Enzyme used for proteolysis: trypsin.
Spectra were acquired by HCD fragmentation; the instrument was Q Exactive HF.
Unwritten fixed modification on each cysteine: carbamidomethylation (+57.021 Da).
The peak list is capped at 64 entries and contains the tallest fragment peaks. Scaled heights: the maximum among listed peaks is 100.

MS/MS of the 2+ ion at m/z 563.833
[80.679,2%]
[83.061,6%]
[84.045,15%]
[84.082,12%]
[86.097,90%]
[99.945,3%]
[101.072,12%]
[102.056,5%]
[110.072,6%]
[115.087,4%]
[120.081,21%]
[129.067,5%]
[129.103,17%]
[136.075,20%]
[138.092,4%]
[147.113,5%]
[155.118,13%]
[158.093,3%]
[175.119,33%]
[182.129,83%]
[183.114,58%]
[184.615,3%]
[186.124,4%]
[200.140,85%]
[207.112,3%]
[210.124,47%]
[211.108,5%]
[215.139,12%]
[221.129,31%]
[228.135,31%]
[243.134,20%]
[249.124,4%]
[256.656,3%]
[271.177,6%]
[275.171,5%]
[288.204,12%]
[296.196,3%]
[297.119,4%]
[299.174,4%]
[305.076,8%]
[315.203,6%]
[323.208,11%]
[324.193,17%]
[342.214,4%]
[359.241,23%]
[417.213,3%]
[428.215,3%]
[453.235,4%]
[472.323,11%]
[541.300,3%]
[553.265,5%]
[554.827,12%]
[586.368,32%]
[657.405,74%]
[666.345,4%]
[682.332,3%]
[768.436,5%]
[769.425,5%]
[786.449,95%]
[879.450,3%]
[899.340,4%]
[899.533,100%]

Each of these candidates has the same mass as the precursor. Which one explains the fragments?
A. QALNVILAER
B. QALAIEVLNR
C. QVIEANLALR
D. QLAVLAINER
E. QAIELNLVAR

Answer C: QVIEANLALR. Per candidate, the matched b and y ions number 1 for A, 1 for B, 10 for C, 1 for D and 1 for E.

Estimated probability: 99%
Labelled peaks: 84.05 [Imm-E-H2O]; 86.10 [Imm-L/I]; 101.07 [a1]; 102.06 [Imm-E]; 158.09 [y1-NH3]; 175.12 [y1]; 200.14 [a2]; 210.12 [b2-H2O]; 211.11 [b2-NH3]; 215.14 [IE-CO internal]; 228.14 [b2]; 243.13 [IE internal]; 271.18 [y2-NH3]; 288.20 [y2]; 299.17 [ANL internal]; 323.21 [b3-H2O]; 324.19 [b3-NH3]; 342.21 [y3-NH3]; 359.24 [y3]; 428.22 [IEAN internal]; 453.24 [b4-NH3]; 472.32 [y4]; 541.30 [b5]; 554.83 [precursor-H2O^2]; 586.37 [y5]; 657.41 [y6]; 769.43 [y7-NH3]; 786.45 [y7]; 899.53 [y8]